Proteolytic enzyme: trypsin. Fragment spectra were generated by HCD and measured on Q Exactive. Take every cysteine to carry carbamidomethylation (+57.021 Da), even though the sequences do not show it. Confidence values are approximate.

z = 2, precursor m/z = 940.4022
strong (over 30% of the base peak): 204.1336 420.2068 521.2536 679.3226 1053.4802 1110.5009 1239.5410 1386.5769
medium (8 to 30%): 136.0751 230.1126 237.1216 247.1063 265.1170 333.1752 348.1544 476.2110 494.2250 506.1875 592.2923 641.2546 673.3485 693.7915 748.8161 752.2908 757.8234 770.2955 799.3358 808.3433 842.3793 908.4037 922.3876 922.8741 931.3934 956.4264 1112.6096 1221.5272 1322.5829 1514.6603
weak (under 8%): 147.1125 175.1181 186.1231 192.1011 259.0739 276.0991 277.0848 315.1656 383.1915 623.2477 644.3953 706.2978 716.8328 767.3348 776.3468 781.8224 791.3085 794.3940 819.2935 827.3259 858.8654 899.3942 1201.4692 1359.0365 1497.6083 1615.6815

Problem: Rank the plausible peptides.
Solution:
1. YTTQM[Oxidation]EGPNYSATSEGK - confident, 99%

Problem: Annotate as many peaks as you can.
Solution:
mz,ion
136.0751,imm(Y)
147.1125,y1
186.1231,y2-18
204.1336,y2
230.1126,int TQ
237.1216,a2
247.1063,b2-18
259.0739,int M[Oxidation]E-18
265.1170,b2
276.0991,int QM[Oxidation]
277.0848,int M[Oxidation]E
315.1656,y3-18
333.1752,y3
348.1544,b3-18
420.2068,y4
476.2110,b4-18
494.2250,b4
506.1875,int TQM[Oxidation]E
521.2536,y5
592.2923,y6
623.2477,b5-18
641.2546,b5
679.3226,y7
693.7915,y13^2
706.2978,b6-64
748.8161,y14-18^2
752.2908,b6-18
757.8234,y14^2
770.2955,b6
776.3468,y15-64^2
799.3358,y15-18^2
808.3433,y15^2
827.3259,b7
842.3793,y8
858.8654,y16^2
908.4037,prec-64^2
931.3934,prec-18^2
956.4264,y9
1053.4802,y10
1110.5009,y11
1201.4692,b10
1221.5272,y12-18
1239.5410,y12
1322.5829,y13-64
1386.5769,y13
1497.6083,y14-17
1615.6815,y15

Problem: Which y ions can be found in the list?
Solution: y1, y2, y3, y4, y5, y6, y7, y8, y9, y10, y11, y12, y13, y14, y15 and y16.